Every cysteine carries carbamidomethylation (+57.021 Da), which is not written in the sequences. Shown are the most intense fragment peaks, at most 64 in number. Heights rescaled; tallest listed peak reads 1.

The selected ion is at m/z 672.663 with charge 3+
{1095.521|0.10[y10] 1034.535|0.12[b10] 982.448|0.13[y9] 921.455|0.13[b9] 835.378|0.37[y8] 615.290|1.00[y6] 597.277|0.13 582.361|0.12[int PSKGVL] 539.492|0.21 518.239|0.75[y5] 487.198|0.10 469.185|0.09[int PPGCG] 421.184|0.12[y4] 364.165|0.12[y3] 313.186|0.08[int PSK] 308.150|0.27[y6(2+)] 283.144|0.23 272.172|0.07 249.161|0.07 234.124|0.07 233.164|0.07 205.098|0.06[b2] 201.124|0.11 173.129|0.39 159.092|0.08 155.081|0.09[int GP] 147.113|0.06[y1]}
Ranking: {"FGM[Oxidation]TPSKGVLFYGPPGCGK": "98%"}
Elemental formula: C92H138N22O25S2; Calculated mass: 2014.9645 Da; Explained intensity: 70%; Backbone bonds with an ion: 9 of 18; Source protein: Transitional endoplasmic reticulum ATPase (Vcp, Q01853); Species: Mus musculus

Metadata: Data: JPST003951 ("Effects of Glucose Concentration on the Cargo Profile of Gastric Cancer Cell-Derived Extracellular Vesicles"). Sample source (organism): Mus musculus. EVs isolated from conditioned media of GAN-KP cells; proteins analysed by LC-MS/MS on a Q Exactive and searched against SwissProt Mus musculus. Recorded for this sample: strain: GAN-KP gastric cancer cells; material: extracellular vesicles from conditioned medium. Proteins were subjected to digestion with trypsin. The measurements were made on Q Exactive.